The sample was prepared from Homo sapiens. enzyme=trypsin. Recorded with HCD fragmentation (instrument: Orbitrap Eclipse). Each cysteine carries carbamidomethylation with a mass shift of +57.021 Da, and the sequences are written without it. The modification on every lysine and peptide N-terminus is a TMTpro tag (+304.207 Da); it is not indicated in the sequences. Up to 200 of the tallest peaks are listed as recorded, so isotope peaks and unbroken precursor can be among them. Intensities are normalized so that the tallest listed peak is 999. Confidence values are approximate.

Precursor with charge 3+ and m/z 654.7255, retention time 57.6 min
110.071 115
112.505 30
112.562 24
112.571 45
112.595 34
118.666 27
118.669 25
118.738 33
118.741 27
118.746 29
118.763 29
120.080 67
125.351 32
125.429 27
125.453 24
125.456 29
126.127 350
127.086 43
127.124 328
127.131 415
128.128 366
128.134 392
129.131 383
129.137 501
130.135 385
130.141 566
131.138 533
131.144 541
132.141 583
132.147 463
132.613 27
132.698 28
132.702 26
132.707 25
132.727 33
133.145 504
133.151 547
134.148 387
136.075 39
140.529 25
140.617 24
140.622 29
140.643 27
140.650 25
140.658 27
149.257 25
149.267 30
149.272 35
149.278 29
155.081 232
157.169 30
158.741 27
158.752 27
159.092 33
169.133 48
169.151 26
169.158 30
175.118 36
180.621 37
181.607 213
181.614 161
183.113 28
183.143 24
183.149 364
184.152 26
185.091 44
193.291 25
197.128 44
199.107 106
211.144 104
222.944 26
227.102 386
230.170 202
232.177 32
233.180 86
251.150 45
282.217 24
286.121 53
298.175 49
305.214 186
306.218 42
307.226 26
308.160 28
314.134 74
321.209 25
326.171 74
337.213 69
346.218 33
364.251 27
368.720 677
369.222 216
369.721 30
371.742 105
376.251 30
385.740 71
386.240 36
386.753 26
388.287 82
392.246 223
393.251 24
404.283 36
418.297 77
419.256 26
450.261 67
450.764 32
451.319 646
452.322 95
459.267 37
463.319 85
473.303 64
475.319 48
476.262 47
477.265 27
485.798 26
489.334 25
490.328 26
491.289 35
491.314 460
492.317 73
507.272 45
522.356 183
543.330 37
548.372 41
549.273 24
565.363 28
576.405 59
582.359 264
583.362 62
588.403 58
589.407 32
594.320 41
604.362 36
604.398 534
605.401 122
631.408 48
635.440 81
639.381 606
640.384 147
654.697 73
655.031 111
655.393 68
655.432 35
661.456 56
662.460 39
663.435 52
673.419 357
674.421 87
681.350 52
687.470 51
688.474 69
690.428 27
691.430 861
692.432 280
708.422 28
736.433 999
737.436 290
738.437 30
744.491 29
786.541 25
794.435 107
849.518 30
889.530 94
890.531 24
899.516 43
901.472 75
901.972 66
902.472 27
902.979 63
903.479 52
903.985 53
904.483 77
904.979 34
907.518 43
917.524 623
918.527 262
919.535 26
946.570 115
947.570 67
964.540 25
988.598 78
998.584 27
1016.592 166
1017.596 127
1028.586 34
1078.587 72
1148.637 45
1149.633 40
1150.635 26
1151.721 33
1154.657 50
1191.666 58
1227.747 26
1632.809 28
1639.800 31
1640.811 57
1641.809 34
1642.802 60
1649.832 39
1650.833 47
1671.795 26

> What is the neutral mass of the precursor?
1961.155 Da, which is the difference m/z − 1.00728 multiplied by 3.

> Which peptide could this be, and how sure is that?
SVLSPEVPLPGMK
Confidence: 99%
Runners-up: none in contention

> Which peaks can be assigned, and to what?
reporter = 126.127 | PG-CO internal = 127.086 | reporter = 127.124 | reporter = 127.131 | reporter = 128.128 | reporter = 128.134 | reporter = 129.131 | reporter = 129.137 | reporter = 130.135 | reporter = 130.141 | reporter = 131.138 | reporter = 131.144 | reporter = 132.141 | reporter = 132.147 | reporter = 133.145 | reporter = 133.151 | reporter = 134.148 | PG internal = 155.081 | VP-CO internal = 169.133 | PL-CO internal = 183.149 | PL-CO internal isotope = 184.152 | SP internal = 185.091 | VP internal = 197.128 | PE-CO internal = 199.107 | PL internal = 211.144 | PE internal = 227.102 | PGM internal = 286.121 | LSP internal = 298.175 | intact tag = 305.214 | intact tag isotope = 306.218 | PEV-H2O internal = 308.160 | SPE internal = 314.134 | PEV internal = 326.171 | a1 = 364.251 | y4 2+ = 368.720 | y4 2+ isotope = 369.222 | y4 2+ 2nd isotope = 369.721 | b1 = 392.246 | b1 isotope = 393.251 | y1 = 451.319 | y1 isotope = 452.322 | a2 = 463.319 | b2-H2O = 473.303 | y11 3+ = 491.289 | b2 = 491.314 | b2 isotope = 492.317 | a3 = 576.405 | y2 = 582.359 | y2 isotope = 583.362 | b3 = 604.398 | b3 isotope = 605.401 | y3 = 639.381 | y3 isotope = 640.384 | a4 = 663.435 | b4-H2O = 673.419 | b4-H2O isotope = 674.421 | b4 = 691.430 | b4 isotope = 692.432 | y4 = 736.433 | y4 isotope = 737.436 | y4 2nd isotope = 738.437 | y5 = 849.518 | a6 = 889.530 | a6 isotope = 890.531 | b6-H2O = 899.516 | b6 = 917.524 | b6 isotope = 918.527 | b6 2nd isotope = 919.535 | y6 = 946.570 | y6 isotope = 947.570 | a7 = 988.598 | b7-H2O = 998.584 | b7 = 1016.592 | b7 isotope = 1017.596